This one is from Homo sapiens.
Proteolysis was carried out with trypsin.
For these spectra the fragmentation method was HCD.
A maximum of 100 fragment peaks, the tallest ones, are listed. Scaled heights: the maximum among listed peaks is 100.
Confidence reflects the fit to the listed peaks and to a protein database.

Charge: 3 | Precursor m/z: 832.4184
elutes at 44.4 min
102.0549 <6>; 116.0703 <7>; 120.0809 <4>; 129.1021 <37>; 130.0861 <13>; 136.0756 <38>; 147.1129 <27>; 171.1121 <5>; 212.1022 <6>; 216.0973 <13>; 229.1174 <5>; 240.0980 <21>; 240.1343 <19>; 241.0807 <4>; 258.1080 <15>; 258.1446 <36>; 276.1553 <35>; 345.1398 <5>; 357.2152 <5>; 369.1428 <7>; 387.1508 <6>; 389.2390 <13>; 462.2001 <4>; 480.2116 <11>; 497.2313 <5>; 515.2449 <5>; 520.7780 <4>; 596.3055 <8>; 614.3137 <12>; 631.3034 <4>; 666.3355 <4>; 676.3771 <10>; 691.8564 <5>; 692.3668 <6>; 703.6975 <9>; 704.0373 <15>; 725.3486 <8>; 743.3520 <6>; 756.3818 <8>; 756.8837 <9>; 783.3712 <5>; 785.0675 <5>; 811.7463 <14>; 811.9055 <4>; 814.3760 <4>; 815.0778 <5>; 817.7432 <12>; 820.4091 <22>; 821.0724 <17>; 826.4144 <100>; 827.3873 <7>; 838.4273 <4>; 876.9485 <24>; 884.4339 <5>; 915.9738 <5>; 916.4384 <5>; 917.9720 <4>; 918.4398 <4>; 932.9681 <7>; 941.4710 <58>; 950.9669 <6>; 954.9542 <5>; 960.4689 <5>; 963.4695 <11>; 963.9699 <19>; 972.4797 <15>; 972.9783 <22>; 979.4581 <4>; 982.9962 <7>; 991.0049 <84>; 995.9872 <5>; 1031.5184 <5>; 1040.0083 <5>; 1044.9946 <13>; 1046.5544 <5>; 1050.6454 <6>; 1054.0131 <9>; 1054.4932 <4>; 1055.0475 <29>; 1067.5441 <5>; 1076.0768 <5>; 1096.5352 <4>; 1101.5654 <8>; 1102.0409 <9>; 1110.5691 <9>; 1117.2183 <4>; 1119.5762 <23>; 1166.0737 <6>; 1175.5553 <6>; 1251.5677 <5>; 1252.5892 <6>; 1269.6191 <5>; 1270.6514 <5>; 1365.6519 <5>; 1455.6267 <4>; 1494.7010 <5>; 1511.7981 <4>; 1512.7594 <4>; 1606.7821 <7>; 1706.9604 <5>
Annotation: 147.1129 [y1 +K] | 276.1553 [y2 +E] | 389.2390 [y3 +I] | 520.7780 [y8++] | 1269.6191 [y10 +ND] | 691.8564 [y11++ +L] | 756.3818 [y12++ +E] | 820.4091 [y13++ +Q] | 876.9485 [y14++ +L] | 941.4710 [y15++ +E] | 991.0049 [y16++ +V] | 1055.0475 [y17++ +K] | 1119.5762 [y18++ +E] | 258.1080 [b2 +(+42.01)-TN] | 387.1508 [b3 +E] | 515.2449 [b4 +K] | 614.3137 [b5 +V] | 743.3520 [b6 +E] | 972.4797 [b16++] | 1054.0131 [b17++ +Y] | 129.1021 [y1-H2O] | 130.0861 [y1-NH3] | 258.1446 [y2-H2O] | 1252.5892 [y10-NH3] | 932.9681 [y15-NH3++] | 240.0980 [b2-H2O] | 241.0807 [b2-NH3] | 369.1428 [b3-H2O] | 497.2313 [b4-H2O] | 596.3055 [b5-H2O] | 725.3486 [b6-H2O] | 838.4273 [b7-H2O] | 963.4695 [b16-H2O++] | 963.9699 [b16-NH3++] | 1044.9946 [b17-H2O++] | 1102.0409 [b18-NH3++] | 1166.0737 [b19-H2O++] | 116.0703 [a1] | 826.4144 [parent-H2O+++] | 229.1174 [int. VE] | 357.2152 [int. EKV] | 102.0549 [imm E] | 120.0809 [imm F] | 136.0756 [imm Y] | 756.8837 [y12++ 13C] | 972.9783 [b16++ 13C]
Peptide call: (+42.01)-TNEKVELQELNDRFANYIEK
Posterior probability: 99%
Precursor error: -0.2 ppm
Share of listed intensity explained: 70%
Cleavages seen: 14 of 19
From protein: Desmin (DES, P17661)
Protein positions: 106-125
Organism: Homo sapiens
Observed mass: 2494.233 Da
Order taken from the database: T1-N2, N11-D12, R13-N16